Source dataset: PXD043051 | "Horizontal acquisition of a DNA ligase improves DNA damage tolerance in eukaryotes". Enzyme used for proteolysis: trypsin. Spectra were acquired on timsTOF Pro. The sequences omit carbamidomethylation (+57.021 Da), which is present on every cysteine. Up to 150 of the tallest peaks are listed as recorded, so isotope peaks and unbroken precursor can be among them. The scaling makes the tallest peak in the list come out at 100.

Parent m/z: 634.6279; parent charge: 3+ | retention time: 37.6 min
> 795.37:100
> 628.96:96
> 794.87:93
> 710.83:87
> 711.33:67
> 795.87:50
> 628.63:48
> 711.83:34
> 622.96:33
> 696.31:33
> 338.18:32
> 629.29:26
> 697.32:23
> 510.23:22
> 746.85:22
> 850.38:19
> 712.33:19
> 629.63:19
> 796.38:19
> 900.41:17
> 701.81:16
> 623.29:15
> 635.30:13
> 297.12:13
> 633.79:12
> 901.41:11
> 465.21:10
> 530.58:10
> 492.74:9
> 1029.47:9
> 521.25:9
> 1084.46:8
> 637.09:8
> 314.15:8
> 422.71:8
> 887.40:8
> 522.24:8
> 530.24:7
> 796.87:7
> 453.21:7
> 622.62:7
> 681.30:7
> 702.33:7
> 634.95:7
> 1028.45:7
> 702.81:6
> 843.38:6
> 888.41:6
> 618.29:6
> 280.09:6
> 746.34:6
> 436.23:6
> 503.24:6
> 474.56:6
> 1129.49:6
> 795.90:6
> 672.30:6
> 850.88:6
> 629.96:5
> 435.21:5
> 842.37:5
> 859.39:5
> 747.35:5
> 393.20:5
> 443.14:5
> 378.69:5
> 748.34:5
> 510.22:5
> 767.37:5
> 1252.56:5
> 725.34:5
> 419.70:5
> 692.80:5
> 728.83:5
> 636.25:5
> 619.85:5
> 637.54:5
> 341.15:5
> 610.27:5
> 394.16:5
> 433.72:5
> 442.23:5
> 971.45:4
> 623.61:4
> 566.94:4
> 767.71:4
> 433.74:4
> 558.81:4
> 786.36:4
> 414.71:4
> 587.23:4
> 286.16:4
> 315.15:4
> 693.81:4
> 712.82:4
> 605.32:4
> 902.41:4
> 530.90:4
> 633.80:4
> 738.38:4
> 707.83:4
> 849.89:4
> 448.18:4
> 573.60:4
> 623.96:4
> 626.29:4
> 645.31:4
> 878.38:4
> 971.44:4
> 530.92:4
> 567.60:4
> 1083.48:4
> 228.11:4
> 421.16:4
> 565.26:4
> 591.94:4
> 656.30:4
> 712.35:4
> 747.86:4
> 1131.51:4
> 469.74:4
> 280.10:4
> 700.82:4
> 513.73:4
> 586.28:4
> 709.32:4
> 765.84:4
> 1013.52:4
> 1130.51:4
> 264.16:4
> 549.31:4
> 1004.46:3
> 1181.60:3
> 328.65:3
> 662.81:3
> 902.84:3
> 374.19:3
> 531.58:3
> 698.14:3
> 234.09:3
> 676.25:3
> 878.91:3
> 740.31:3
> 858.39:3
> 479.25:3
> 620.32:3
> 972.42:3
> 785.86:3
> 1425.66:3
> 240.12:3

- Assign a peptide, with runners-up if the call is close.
  QGQPAPGHTGAGFWGDYR - 99%

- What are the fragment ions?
  m/z 338.18: y2
m/z 453.21: y3
m/z 510.23: y4
m/z 696.31: y5
m/z 843.38: y6
m/z 900.41: y7
m/z 971.44: y8
m/z 1028.45: y9
m/z 1129.49: y10
m/z 565.26: y10^2
m/z 710.83: y13^2
m/z 746.34: y14^2
m/z 794.87: y15^2
m/z 887.40: y17^2
m/z 591.94: y17^3
m/z 314.15: b3
m/z 530.24: b12^2
m/z 725.34: b15^2
m/z 701.81: y13-18^2
m/z 785.86: y15-18^2
m/z 786.36: y15-17^2
m/z 849.89: y16-18^2
m/z 850.38: y16-17^2
m/z 878.91: y17-17^2
m/z 297.12: b3-17
m/z 465.21: b5-17
m/z 618.29: b7-18
m/z 492.74: b11-18^2
m/z 521.25: b12-18^2
m/z 286.16: a3
m/z 628.63: prec-18^3
m/z 628.96: prec-17^3
m/z 629.29: prec-17^3 13C
m/z 629.63: prec-17^3 13C2
m/z 629.96: prec-17^3 13C3
m/z 697.32: y5 13C
m/z 711.33: y13^2 13C
m/z 711.83: y13^2 13C2
m/z 712.33: y13^2 13C3
m/z 795.37: y15^2 13C
m/z 795.87: y15^2 13C2
m/z 796.38: y15^2 13C3
m/z 850.88: y16-17^2 13C
m/z 901.41: y7 13C
m/z 902.41: y7 13C2